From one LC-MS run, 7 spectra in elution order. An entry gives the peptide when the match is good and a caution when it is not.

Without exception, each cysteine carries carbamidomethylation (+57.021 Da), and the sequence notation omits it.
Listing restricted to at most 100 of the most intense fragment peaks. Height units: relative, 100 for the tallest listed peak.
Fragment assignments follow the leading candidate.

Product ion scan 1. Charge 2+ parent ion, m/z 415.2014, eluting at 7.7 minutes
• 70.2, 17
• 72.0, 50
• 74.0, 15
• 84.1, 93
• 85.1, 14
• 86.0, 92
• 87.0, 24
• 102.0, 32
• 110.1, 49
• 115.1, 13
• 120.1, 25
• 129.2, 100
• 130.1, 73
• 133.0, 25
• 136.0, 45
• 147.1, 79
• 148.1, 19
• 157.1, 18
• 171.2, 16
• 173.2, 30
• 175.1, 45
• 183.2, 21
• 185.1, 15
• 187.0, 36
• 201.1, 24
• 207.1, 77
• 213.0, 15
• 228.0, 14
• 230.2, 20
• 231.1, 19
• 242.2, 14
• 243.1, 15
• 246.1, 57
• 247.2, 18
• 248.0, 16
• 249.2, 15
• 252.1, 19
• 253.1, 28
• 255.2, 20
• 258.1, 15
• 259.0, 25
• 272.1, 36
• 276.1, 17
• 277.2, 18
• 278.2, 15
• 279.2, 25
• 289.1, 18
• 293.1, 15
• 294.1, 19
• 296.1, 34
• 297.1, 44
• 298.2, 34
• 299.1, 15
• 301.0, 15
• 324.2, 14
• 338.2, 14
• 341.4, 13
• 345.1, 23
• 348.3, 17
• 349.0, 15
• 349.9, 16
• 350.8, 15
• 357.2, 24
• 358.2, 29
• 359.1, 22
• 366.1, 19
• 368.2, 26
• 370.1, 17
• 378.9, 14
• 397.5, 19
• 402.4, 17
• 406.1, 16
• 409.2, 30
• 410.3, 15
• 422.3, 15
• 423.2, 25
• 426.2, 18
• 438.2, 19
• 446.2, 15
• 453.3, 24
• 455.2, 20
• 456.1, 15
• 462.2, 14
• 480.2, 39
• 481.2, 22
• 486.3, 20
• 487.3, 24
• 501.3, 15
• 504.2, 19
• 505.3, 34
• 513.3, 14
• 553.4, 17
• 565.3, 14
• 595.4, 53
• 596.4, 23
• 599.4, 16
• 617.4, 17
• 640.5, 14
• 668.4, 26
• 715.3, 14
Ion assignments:
mz,ion
175.1,y1 +R
272.1,y2 +P
409.2,y3 +H
480.2,y4 +A
595.4,y5 +D
157.1,y1-H2O
255.2,y2-NH3
207.1,a2
406.1,p-H2O++
110.1,H immonium
120.1,F immonium
596.4,y5 isotope
Match: SFDAHPR (favoured, 65%); anything else (outside chance, 35%)

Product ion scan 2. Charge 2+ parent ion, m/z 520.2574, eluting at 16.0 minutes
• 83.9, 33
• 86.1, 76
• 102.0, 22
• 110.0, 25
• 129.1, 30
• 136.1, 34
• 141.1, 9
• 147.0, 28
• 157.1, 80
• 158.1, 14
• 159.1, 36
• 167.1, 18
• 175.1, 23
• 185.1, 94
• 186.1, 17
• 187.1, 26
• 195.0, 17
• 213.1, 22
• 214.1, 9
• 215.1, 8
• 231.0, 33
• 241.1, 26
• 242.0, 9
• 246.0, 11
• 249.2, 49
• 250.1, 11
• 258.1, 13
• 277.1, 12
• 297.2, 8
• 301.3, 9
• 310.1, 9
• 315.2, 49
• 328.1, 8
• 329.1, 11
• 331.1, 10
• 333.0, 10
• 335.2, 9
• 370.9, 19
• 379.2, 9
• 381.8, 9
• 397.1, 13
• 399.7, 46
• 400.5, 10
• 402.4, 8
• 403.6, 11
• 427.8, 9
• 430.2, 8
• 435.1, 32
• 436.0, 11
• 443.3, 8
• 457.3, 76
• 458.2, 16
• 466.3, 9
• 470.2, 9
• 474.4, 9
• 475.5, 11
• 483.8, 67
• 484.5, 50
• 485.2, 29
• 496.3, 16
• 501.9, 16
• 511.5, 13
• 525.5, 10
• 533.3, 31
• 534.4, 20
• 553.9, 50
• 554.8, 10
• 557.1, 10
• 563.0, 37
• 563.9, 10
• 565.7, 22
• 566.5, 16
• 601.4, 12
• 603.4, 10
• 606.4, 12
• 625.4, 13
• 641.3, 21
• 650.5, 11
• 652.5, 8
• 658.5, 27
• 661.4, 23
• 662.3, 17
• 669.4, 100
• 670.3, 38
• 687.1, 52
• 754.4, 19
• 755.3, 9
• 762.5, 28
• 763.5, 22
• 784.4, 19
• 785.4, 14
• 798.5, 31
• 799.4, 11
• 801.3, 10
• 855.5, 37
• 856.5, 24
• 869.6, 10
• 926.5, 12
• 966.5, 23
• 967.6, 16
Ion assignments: none
Match: unassigned

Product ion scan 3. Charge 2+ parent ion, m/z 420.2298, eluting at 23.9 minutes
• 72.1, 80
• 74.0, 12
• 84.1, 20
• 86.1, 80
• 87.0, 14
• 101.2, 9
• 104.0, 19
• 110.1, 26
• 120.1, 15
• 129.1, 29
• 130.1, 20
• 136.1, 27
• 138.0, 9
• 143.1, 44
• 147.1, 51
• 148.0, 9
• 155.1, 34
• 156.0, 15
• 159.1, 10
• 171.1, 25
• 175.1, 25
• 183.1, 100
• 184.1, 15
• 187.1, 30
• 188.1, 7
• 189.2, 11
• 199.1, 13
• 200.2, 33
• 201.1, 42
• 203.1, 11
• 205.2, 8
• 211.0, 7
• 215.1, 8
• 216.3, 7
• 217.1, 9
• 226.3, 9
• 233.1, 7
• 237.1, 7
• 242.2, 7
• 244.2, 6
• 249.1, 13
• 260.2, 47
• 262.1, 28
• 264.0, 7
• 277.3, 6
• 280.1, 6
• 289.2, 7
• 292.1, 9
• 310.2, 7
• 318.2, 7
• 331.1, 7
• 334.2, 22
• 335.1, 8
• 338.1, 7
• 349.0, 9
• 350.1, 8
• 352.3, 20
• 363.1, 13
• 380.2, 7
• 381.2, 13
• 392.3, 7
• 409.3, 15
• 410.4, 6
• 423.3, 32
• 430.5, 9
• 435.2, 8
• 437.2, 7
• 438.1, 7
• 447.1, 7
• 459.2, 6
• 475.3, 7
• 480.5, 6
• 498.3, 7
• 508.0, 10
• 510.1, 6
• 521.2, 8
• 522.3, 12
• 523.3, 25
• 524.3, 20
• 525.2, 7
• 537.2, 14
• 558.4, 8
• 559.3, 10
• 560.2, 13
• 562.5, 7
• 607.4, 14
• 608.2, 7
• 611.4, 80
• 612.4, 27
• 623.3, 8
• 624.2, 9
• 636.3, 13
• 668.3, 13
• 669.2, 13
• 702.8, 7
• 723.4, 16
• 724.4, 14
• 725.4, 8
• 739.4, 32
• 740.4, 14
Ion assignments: none
Match: no peptide assigned

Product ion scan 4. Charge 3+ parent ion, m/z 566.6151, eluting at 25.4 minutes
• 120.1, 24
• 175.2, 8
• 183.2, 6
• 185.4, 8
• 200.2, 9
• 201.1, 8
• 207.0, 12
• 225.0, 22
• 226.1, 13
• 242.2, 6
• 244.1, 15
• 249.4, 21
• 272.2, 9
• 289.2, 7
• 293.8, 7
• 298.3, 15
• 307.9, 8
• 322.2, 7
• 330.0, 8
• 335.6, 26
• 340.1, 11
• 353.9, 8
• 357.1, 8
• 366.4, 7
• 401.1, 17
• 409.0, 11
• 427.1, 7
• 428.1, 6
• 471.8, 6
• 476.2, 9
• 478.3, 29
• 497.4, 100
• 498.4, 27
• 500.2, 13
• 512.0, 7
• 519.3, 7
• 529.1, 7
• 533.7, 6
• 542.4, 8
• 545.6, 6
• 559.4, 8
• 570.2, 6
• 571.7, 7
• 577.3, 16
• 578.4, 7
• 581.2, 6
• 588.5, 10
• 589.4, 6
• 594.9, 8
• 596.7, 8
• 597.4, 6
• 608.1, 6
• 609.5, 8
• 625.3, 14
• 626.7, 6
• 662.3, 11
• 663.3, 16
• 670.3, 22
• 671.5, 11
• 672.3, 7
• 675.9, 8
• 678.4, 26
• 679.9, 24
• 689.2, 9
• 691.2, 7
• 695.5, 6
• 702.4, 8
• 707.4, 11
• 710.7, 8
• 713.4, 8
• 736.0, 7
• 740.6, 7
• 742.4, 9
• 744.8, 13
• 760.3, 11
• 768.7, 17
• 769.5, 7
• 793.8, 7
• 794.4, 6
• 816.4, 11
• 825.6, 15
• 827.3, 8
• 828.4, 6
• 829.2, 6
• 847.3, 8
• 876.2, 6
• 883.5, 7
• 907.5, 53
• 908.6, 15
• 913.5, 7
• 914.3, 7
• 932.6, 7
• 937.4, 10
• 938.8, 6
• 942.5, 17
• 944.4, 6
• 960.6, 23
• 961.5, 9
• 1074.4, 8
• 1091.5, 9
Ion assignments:
mz,ion
497.4,y4
249.4,y4++
625.3,y5 +Q
825.6,y7 +SL
679.9,y13++
340.1,b3 +LPE
500.2,b4 +C
816.4,b8
409.0,b8++
960.6,b10 +GS
322.2,b3-H2O
942.5,b10-H2O
183.2,a2
498.4,y4 isotope
961.5,b10 isotope
Match: LPECGSGDGSLQPPRK (secure, 98%)

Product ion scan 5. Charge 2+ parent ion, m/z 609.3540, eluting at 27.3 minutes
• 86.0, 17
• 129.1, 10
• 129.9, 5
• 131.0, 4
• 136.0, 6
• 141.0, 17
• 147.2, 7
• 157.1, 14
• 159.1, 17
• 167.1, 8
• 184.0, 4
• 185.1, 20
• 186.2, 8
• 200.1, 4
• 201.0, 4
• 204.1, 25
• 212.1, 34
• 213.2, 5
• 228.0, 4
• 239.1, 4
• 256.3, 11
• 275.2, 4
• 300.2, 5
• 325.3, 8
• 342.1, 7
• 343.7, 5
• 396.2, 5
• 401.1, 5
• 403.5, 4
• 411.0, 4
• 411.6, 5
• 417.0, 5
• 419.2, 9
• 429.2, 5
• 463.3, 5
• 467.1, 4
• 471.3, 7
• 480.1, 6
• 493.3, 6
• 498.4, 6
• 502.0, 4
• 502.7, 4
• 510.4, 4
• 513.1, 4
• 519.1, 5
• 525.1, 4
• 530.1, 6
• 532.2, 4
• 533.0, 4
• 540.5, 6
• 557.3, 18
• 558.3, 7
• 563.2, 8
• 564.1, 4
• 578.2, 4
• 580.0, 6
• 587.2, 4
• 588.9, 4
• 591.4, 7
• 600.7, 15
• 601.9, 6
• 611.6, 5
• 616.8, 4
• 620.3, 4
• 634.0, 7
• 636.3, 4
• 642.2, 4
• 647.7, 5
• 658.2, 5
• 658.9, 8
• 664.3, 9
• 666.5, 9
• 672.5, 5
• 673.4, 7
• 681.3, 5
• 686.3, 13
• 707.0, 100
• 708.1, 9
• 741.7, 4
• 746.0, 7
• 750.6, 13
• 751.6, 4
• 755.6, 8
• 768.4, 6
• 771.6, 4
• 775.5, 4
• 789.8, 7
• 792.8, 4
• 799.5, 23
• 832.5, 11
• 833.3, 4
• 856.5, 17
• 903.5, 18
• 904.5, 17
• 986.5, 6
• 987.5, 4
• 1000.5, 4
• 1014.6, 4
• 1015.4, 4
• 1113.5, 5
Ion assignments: none
Match: unknown

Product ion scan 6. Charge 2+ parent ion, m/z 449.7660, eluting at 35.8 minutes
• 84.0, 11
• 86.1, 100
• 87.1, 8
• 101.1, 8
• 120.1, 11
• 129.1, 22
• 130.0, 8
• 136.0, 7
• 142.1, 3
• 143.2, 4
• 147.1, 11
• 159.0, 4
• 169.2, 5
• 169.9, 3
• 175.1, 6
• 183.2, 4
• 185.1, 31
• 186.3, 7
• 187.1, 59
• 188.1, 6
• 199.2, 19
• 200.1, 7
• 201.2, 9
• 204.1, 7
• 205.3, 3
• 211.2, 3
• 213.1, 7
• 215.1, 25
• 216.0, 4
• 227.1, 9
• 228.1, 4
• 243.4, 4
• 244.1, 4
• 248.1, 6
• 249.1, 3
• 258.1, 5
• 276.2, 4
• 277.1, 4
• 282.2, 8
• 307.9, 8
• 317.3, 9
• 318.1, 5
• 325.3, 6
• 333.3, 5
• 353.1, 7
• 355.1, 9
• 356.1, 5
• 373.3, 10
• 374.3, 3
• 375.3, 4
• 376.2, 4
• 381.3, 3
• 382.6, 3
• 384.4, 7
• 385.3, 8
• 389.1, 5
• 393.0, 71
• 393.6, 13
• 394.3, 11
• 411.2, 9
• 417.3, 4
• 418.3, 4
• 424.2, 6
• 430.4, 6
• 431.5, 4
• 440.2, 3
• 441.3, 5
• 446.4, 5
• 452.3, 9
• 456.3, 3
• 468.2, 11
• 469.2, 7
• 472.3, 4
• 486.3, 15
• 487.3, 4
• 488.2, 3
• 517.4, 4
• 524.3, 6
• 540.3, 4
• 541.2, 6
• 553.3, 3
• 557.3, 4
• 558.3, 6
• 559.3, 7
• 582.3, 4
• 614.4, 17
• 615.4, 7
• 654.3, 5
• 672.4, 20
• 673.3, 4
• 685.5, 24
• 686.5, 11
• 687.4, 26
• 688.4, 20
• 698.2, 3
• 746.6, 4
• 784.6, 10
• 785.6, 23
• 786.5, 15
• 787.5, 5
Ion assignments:
mz,ion
147.1,y1 +K
204.1,y2 +G
317.3,y3 +L
430.4,y4 +I
559.3,y5 +E
785.6,y7 +PE
393.0,y7++
211.2,b2 +IP
582.3,b5 +EEI
129.1,y1-H2O
187.1,y2-NH3
183.2,a2
Match: IPEEILGK (probable, 95%)

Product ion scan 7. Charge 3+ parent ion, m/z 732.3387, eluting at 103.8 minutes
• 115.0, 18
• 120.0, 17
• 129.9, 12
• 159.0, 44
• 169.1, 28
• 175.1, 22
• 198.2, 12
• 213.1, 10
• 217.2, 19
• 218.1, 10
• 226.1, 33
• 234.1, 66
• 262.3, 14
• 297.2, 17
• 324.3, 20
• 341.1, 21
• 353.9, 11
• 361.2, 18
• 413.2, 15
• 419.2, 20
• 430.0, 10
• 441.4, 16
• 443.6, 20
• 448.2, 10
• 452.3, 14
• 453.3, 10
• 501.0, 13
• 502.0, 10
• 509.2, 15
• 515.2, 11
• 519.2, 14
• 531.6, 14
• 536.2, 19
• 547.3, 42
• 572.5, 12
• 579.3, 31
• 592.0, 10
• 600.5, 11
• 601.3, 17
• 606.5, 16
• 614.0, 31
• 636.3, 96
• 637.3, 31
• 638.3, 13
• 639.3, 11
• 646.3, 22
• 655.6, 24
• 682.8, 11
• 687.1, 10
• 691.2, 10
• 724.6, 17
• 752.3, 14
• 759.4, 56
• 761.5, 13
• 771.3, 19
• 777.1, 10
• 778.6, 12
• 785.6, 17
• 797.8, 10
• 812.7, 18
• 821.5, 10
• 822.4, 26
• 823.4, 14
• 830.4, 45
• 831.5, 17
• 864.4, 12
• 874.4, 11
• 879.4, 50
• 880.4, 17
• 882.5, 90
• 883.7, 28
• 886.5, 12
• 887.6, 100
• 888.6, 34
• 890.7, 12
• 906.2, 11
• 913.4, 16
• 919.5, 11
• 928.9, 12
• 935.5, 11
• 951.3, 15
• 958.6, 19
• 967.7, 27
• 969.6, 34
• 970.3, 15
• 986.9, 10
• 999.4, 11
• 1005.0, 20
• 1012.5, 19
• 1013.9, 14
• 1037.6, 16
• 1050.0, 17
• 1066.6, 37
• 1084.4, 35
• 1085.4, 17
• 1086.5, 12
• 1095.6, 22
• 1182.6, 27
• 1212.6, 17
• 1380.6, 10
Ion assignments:
mz,ion
175.1,y1 +R
419.2,y3 +ML
579.3,y4 +C
636.3,y5 +G
822.4,y6 +W
879.4,y7 +G
1182.6,y10 +SDT
592.0,y10++
1380.6,y12 +PT
967.7,y19++
341.1,b3-H2O
413.2,b4-NH3
234.1,a2
120.0,F immonium
159.0,W immonium
637.3,y5 isotope
823.4,y6 isotope
880.4,y7 isotope
Match: NFPAIGGTGPTSDTGWGCMLR (secure, 99%)

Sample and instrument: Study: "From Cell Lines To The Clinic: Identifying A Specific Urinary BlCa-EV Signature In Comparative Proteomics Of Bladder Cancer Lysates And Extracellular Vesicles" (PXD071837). The sample was taken from Homo sapiens. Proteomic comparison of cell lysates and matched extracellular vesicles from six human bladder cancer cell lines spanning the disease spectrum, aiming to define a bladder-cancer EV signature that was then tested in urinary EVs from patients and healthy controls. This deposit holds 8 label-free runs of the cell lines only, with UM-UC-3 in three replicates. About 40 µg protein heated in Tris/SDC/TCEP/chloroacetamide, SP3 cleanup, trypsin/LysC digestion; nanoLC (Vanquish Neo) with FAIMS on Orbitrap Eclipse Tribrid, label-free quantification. Digestion: trypsin. Note that the data were acquired on Orbitrap Eclipse with HCD fragmentation. The fragment scans are low resolution (about ±0.5 m/z).